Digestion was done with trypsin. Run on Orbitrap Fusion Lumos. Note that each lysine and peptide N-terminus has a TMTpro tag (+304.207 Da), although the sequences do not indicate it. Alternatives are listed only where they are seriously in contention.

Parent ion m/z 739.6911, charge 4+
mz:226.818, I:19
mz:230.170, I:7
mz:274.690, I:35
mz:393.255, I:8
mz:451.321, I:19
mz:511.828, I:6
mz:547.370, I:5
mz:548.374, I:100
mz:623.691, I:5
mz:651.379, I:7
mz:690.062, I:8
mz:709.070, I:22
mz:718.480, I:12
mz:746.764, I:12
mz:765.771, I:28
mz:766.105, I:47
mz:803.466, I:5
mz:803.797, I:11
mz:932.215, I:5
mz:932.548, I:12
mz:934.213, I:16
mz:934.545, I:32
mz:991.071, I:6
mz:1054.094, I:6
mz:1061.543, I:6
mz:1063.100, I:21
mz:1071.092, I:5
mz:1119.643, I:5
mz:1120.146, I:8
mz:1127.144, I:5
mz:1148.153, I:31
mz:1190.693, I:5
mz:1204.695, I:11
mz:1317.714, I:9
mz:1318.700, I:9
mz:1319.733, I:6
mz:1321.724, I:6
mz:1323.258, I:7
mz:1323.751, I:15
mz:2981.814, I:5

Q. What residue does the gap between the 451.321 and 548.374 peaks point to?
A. Spacing 97.053 -> proline (P), residue mass 97.053.

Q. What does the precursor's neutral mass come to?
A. Taking the proton mass 1.00728 off the m/z and then multiplying by 4 gives 2954.735 Da.

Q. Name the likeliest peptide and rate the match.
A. KAVDNALRDFELSGIGLPK
Estimated confidence: confident
Not ruled out: -

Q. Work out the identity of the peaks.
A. y(1) 451.32, y(2) 548.37, y(2) 2+ 274.69, y(4) 718.48, b(4) 2+ 511.83, b(12) 2+ 991.07, b(13) 3+ 690.06, b(14) 2+ 1063.10, b(14) 3+ 709.07, b(15) 2+ 1119.64, b(15) 3+ 746.76, b(16) 2+ 1148.15, b(16) 3+ 765.77, b(17) 2+ 1204.70, b(17) 3+ 803.47, b(14)-H2O 2+ 1054.09, b(16) 3+ isotope 766.11, b(17) 3+ isotope 803.80, b(15) 2+ isotope 1120.15

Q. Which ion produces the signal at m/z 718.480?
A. m/z 718.480 represents y(4), namely the last 4 residues (GLPK), charge 1+.

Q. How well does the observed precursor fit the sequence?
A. The computed m/z is 739.6916; the error is therefore -0.7 ppm.